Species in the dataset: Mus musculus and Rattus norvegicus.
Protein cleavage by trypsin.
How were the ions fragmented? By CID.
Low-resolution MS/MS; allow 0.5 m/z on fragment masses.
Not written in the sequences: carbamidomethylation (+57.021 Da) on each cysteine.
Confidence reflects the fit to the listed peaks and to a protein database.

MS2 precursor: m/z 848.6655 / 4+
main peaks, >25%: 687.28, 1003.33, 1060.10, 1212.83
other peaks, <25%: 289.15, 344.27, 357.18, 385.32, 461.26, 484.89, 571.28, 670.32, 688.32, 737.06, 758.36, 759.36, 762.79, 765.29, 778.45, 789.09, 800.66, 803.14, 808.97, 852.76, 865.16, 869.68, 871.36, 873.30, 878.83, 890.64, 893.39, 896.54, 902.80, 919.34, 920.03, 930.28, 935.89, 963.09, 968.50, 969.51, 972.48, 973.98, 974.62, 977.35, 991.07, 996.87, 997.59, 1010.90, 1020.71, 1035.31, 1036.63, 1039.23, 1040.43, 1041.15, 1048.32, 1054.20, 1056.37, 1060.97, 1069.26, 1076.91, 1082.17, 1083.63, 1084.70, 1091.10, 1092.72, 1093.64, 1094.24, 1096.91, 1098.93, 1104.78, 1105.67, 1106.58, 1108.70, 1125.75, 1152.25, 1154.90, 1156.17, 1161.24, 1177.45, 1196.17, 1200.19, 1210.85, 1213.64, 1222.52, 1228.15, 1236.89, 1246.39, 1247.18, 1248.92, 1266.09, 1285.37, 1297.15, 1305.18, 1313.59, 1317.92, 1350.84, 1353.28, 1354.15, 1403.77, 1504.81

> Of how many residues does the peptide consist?
Its length is 32 residues.

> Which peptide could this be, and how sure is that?
LTGISDPVTVKTSGSRFGSWMTDPLAPEGDNR
Reliability: confident

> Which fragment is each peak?
ion	m/z
y2	289.15
b4	385.32
y4	461.26
y6	687.28
y6 M+1	688.32
y7	758.36
y7 M+1	759.36
y8	871.36
b18^2+ or b26^3+	902.80
y26^3+	935.89
y9	968.50
y9 M+1	969.51
y28^3+	1003.33
y30-H2O^3+ or y30-NH3^3+	1054.20
y30^3+	1060.10
b11-H2O or y31^3+	1093.64
b23^2+ or b12	1212.83
y24^2+	1305.18
b26^2+	1353.28

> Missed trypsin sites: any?
Uncut after K11 and R16; total 2.

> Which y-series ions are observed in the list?
y2, y4, y6, y7, y8, y9, y24, y26, y28 and y30.

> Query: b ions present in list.
b4 and b26.